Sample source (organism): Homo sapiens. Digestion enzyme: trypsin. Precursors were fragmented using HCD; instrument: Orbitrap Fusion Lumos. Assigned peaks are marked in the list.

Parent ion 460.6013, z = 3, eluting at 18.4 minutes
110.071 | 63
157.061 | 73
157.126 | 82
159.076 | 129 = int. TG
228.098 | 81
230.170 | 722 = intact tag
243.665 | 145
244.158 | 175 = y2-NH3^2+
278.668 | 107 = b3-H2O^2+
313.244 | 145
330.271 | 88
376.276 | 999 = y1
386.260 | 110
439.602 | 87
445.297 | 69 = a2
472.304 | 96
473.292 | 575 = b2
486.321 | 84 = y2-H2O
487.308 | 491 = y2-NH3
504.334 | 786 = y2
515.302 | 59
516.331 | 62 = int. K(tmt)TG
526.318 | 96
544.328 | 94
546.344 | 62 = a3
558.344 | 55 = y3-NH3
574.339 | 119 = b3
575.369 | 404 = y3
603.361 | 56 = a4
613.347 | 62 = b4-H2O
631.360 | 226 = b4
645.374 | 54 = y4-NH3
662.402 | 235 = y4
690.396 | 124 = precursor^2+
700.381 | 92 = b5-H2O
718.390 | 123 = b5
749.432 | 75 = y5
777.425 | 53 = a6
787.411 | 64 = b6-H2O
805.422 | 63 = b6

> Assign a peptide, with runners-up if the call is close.
1) DK(tmt)TGSSAQK(tmt), probability 0.99

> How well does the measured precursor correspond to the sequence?
The deviation from the calculated m/z of 460.6013 is -0.1 ppm.

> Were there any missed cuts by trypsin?
No cut occurred after K2, so the count is 1.

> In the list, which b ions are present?
b2, b3, b4, b5 and b6.

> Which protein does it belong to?
DNA-directed RNA polymerase II subunit RPB1 (POLR2A, P24928), residues 750 to 758.